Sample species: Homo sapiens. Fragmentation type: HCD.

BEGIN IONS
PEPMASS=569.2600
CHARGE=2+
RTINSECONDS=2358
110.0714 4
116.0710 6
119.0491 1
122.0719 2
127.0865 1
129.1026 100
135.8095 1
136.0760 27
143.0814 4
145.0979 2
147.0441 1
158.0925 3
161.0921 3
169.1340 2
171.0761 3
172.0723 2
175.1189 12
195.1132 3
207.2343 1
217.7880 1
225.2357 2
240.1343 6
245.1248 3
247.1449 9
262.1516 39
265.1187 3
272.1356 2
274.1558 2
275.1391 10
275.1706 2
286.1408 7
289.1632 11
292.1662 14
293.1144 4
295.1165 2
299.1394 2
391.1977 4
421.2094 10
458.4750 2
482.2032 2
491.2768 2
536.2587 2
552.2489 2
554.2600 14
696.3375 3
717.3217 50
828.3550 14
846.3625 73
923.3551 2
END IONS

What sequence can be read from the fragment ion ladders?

Precursor: m/z 569.2600; charge: 2+; neutral mass: 1136.505 Da.

Series: y; read from: C-terminus; start: water plus a proton (19.018):
y1 175.1189: +156.1011 = R
y2 262.1516: +87.0327 = S
y3 391.1977: +129.0461 = E
y4 554.2600: +163.0623 = Y
y5 717.3217: +163.0617 = Y
y6 846.3625: +129.0408 = E
Delta mass, final y ion to intact peptide (MH+): 291.15 = a gap, perhaps K + Y

With a proton (1.007) as the starting point, the b ladder from the N-terminus reads:
b2 292.1662: +291.1589 = a gap, perhaps K + Y
b3 421.2094: +129.0432 = E

The steps fix [291.1589]EYYESR, where a mass stands for residues that they leave open.

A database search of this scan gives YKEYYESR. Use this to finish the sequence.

YK weighs 291.158, for the gap of 291.1589.
Total: 1136.514 Da calculated, 1136.505 Da from the precursor.

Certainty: strong
Assigned peaks: {"Imm-Y": 136.0760, "y1-NH3": 158.0925, "y1": 175.1189, "y2-NH3": 245.1248, "y2": 262.1516, "internal-EY-CO": 265.1187, "b2-H2O": 274.1558, "b2-NH3": 275.1391, "b2": 292.1662, "internal-EY": 293.1144, "y3": 391.1977, "b3": 421.2094, "b7++": 482.2032, "y4": 554.2600, "y5": 717.3217, "y6-H2O": 828.3550, "y6": 846.3625}